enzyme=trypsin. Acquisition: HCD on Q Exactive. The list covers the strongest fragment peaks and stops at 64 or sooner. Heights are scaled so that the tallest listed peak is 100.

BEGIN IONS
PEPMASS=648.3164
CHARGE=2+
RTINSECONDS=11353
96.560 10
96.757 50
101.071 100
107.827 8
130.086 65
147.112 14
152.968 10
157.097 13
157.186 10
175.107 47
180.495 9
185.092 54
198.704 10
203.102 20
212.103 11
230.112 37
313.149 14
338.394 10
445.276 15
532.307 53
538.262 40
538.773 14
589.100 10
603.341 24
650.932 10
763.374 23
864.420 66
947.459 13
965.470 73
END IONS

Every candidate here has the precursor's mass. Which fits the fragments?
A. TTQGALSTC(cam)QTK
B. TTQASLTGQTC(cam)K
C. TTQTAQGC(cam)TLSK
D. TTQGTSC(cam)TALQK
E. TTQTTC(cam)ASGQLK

E
Matched b and y fragment ions: 3 for A, 3 for B, 4 for C, 3 for D and 8 for E.

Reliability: 99%
Assigned peaks: immonium Q 101.071, y1-17 130.086, y1 147.112, a2 175.107, b2-18 185.092, b2 203.102, TQ-18 internal 212.103, TQ internal 230.112, b3-18 313.149, y4 445.276, y5 532.307, y10-18^2 538.262, y6 603.341, y7 763.374, y8 864.420, y9-18 947.459, y9 965.470